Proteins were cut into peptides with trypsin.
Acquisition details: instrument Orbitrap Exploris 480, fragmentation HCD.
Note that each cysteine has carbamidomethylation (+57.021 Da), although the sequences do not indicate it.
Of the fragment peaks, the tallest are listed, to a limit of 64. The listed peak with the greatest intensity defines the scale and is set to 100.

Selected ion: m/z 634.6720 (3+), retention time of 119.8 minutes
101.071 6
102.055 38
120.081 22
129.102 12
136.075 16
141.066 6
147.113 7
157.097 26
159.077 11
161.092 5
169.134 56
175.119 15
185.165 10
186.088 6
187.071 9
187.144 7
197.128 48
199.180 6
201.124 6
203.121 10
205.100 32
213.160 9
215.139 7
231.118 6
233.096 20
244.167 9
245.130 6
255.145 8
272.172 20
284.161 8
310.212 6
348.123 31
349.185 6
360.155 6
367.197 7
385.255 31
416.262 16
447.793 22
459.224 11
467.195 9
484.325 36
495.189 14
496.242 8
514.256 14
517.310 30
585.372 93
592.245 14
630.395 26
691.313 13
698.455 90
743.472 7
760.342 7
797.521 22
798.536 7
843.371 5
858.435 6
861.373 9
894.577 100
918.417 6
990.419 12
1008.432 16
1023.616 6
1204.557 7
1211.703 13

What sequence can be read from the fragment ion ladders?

The precursor has m/z 634.6720 and charge 3+, which gives a neutral mass of 1900.994 Da.

Starting from water plus a proton (19.018), the y series reads from the C-terminus:
y1 175.119: +156.101 = R
y2 272.172: +97.053 = P
y3 385.255: +113.083 = L/I
y4 484.325: +99.070 = V
y5 585.372: +101.047 = T
y6 698.455: +113.083 = L/I
y7 797.521: +99.066 = V
y8 894.577: +97.056 = P
y9 1023.616: +129.039 = E
y11 1211.703: +188.087 = possibly S + T
From: last y ion; to: whole peptide (MH+); difference: 690.30 = residues left unassigned

For the b series, read from the N-terminus and start from a proton (1.007):
b2 233.096: +232.089 = possibly M + T
b3 348.123: +115.027 = D
b4 495.189: +147.066 = F
b5 592.245: +97.056 = P
b6 691.313: +99.068 = V
b ion 1008.432: +317.119 = possibly M + W
b ion 1204.557: +196.125 = possibly P + V

Result: <232.089>DFPV<188.087>EPVLTVLPR, incomplete where a mass is shown. Leu and Ile weigh the same, so both are written L.

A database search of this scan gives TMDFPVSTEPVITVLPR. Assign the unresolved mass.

232.089 = TM (calculated 232.088)
188.087 = ST (calculated 188.080)
Whole peptide: calculated 1900.997 Da, measured 1900.994.

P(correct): 0.99
Fragment assignments: 102.055 imm E | 120.081 imm F | 169.134 int. PV-CO | 175.119 y1 | 185.165 int. VI-CO | 187.144 int. IT-CO | 197.128 int. PV | 201.124 int. TV | 205.100 a2 | 213.160 int. VI | 215.139 int. IT | 233.096 b2 | 245.130 int. FP | 255.145 y2-NH3 | 272.172 y2 | 284.161 int. PVS | 310.212 int. PVI | 348.123 b3 | 360.155 int. DFP | 385.255 y3 | 447.793 y8++ | 459.224 int. DFPV | 467.195 a4 | 484.325 y4 | 495.189 b4 | 585.372 y5 | 592.245 b5 | 691.313 b6 | 698.455 y6 | 797.521 y7 | 894.577 y8 | 990.419 b9-H2O | 1008.432 b9 | 1023.616 y9 | 1204.557 b11 | 1211.703 y11